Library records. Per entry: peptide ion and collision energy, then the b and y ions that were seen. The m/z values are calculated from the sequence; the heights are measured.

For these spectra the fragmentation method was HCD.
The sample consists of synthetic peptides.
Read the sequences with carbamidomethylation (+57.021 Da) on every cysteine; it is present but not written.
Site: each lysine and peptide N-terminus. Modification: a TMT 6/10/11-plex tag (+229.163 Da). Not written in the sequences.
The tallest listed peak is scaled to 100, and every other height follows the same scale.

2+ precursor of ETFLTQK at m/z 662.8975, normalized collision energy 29
359.213  100 (b(1)),
376.276  67 (y(1)),
460.260  50 (b(2)),
504.334  50 (y(2)),
605.382  100 (y(3)),
607.329  67 (b(3)),
718.466  50 (y(4)),
720.413  83 (b(4)),
821.461  33 (b(5)),
865.534  50 (y(5)),
949.519  33 (b(6)),
966.582  100 (y(6))

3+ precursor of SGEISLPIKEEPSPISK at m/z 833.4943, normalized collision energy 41
317.202  23 (b(1)),
337.226  5 (y(4)²⁺),
374.224  10 (b(2)),
376.276  82 (y(1)),
463.308  68 (y(2)),
503.266  86 (b(3)),
576.392  20 (y(3)),
616.350  61 (b(4)),
673.445  62 (y(4)),
692.434  23 (b(9)²⁺),
703.382  100 (b(5)),
736.940  8 (y(9)²⁺),
756.956  26 (b(10)²⁺),
760.477  18 (y(5)),
816.466  65 (b(6)),
821.477  25 (b(11)²⁺),
842.008  22 (y(11)²⁺),
857.529  74 (y(6)),
870.003  6 (b(12)²⁺),
913.519  18 (b(7)),
986.572  14 (y(7)),
998.608  10 (y(14)²⁺),
1026.603  17 (b(8)),
1115.615  16 (y(8))

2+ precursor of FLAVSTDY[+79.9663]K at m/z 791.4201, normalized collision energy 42
376.276  26 (y(1)),
377.239  100 (b(1)),
490.323  62 (b(2)),
561.360  69 (b(3)),
619.305  32 (y(2)),
660.428  23 (b(4)),
734.332  8 (y(3)),
747.460  6 (b(5)),
835.380  6 (y(4)),
848.508  1 (b(6)),
922.412  11 (y(5)),
963.535  10 (b(7)),
1021.480  5 (y(6)),
1092.518  4 (y(7)),
1205.602  2 (y(8))